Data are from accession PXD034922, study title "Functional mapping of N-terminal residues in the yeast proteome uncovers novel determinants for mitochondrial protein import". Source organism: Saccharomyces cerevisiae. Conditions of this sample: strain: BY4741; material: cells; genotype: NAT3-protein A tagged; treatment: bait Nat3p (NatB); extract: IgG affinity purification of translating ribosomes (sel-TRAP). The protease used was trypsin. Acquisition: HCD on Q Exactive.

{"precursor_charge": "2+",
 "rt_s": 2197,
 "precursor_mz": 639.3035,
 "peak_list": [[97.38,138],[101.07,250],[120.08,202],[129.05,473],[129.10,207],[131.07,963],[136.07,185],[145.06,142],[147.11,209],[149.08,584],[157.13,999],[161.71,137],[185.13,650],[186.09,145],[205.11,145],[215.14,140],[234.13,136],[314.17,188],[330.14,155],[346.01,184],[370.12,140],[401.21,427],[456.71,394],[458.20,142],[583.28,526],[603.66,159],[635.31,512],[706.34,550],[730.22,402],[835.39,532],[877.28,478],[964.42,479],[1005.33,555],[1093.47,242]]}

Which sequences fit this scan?
ALEEEASFPER
Certainty: 99%

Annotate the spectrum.
401.21 y3; 635.31 y5; 706.34 y6; 835.39 y7; 964.42 y8; 1093.47 y9; 185.13 b2; 314.17 b3; 157.13 a2; 120.08 immonium F

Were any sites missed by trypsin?
There are none.

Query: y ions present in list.
y3, y5, y6, y7, y8 and y9.

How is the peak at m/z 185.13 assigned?
The peak at m/z 185.13 belongs to b2, i.e. the first 2 residues (AL), charge 1+.

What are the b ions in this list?
b2 and b3.